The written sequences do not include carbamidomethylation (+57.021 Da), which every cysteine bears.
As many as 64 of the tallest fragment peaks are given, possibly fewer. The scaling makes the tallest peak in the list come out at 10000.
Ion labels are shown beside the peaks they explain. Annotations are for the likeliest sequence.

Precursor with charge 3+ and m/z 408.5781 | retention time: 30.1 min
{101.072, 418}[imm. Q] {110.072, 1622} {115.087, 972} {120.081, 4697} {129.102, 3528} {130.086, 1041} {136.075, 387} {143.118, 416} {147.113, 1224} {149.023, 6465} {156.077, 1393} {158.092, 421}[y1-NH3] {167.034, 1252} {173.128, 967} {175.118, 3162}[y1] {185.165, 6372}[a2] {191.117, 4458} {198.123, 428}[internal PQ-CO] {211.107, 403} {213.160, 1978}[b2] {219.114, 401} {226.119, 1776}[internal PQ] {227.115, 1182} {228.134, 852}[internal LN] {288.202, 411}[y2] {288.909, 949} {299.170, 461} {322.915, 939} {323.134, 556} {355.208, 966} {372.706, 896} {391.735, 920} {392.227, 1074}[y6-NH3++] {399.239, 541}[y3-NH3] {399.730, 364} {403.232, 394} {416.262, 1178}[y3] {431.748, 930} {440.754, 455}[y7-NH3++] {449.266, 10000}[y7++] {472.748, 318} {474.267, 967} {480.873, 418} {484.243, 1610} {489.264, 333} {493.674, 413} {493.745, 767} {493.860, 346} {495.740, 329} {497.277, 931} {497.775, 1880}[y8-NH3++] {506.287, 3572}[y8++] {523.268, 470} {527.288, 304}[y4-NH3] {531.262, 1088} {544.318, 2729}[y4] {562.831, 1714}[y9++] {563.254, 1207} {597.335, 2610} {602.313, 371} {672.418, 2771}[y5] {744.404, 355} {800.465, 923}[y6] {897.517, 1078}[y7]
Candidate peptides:
1. VLNPQKQQLR, 0.99
Calculated mass: 1222.7146 Da; Precursor mass error: -1.7 ppm; Share of listed intensity explained: 47%; Species: Homo sapiens; Measured neutral mass: 1222.712 Da; Stretches of unproven order: none

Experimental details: The sample originates from Homo sapiens. Conditions of this sample: clinical group: acute myeloid leukemia; method: Q Exactive LC-MS/MS. For digestion, trypsin was used. Fragmentation type: HCD.